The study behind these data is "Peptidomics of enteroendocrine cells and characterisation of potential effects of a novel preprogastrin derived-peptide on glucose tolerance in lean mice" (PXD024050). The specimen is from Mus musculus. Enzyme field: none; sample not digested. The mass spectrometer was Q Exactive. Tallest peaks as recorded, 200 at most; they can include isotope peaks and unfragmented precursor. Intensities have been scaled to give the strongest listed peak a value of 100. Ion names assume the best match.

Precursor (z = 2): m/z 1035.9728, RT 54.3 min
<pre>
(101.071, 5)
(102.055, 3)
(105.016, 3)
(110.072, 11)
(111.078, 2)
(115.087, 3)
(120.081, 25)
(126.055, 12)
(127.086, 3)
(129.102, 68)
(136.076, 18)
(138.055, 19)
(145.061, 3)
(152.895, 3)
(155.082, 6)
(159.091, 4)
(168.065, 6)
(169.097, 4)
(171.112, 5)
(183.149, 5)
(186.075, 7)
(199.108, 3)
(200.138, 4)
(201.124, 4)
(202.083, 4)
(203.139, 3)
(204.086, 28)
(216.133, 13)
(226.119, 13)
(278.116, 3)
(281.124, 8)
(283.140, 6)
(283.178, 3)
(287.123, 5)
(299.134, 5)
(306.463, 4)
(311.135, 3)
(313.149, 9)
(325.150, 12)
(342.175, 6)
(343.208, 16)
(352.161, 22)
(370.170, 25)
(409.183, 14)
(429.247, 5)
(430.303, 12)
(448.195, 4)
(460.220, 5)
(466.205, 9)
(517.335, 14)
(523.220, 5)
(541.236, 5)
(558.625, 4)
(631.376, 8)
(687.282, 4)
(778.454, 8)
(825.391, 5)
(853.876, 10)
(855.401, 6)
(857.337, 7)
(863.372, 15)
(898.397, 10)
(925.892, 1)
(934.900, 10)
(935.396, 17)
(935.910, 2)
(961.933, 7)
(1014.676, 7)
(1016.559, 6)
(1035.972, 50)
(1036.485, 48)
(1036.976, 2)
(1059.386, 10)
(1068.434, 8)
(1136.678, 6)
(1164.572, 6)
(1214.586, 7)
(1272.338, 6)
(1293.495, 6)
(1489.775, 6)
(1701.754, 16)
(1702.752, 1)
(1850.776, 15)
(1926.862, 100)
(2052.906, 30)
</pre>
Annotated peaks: y2 (203.14), y4 (430.30), y5 (517.34), y6 (631.38), y7 (778.45), y11 (1214.59), y18 (1701.75), y21 (1926.86), b2 (145.06), b4 (299.13), b5 (370.17), b8 (541.24), b12 (857.34), b14 (1059.39), b16 (1293.50), b21²⁺ (934.90), b4-H2O (281.12), b5-H2O (352.16), b6-H2O (409.18), b7-H2O (466.21), b8-H2O (523.22), b21-H2O (1850.78), b21-H2O²⁺ (925.89), a5 (342.18), prec²⁺ (1035.97), int. GP-CO (127.09), int. GP (155.08), int. VA (171.11), int. NS (202.08), int. SK (216.13), int. PGA (226.12), int. GPGA (283.14), int. NSKV (429.25), F immonium (120.08), b21²⁺ iso1 (935.40), y18 iso1 (1702.75)
Assignment: SGPGAGGGGSGDSDSFFNSKVAL
Est. probability: 99%
Modified residues: none; Formula: C87H131N25O34; Bonds covered: 11 of 22; Source protein: Ephrin-B1 (Efnb1, P52795); Residues: 217-239; Protein's organism: Mus musculus; Neutral mass: 2069.931 Da; Stretches of unproven order: S1-G2, P3-G4, G9-D12, S13-D14, S15-F16, K20-V21, A22-L23